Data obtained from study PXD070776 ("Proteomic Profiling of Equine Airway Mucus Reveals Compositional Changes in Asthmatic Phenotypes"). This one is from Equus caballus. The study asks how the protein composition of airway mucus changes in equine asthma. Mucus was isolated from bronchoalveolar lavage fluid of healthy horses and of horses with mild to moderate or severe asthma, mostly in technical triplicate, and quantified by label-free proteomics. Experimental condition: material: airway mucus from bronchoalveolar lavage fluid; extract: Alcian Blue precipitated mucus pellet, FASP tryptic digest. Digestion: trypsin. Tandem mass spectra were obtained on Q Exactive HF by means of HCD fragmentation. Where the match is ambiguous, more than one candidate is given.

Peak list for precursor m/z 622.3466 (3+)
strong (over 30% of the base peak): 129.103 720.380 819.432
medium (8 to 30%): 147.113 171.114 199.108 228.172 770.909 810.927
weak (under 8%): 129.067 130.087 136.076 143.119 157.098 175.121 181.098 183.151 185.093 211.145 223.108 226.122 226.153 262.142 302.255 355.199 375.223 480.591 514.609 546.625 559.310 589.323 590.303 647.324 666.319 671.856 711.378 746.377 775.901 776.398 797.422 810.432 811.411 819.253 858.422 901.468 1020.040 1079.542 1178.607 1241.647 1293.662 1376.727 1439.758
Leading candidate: VKPTPTPSRPSGTPSLDK
Conf.: 99%
Calculated mass: 1864.0054 Da | Precursor error: +6.7 ppm | Observed mass: 1864.018 Da | Order taken from the database: P7-R9, P10-T13, P14-S15
Peak identities: {"147.11": "y1 +K", "262.14": "y2 +D", "375.22": "y3 +L", "559.31": "y5 +PS", "901.47": "y9", "1241.65": "y12 +PSR", "671.86": "y13^2 +T", "1439.76": "y14 +P", "720.38": "y14^2", "770.91": "y15^2 +T", "819.43": "y16^2 +P", "546.63": "y16^3", "589.32": "y17^3 +K", "228.17": "b2 +VK", "129.10": "y1-H2O", "130.09": "y1-NH3", "711.38": "y14-H2O^2", "810.43": "y16-H2O^2", "810.93": "y16-NH3^2", "211.15": "b2-NH3", "157.10": "internal PS-CO", "171.11": "internal PT-CO", "181.10": "internal PT-H2O", "185.09": "internal PS", "199.11": "internal PT"}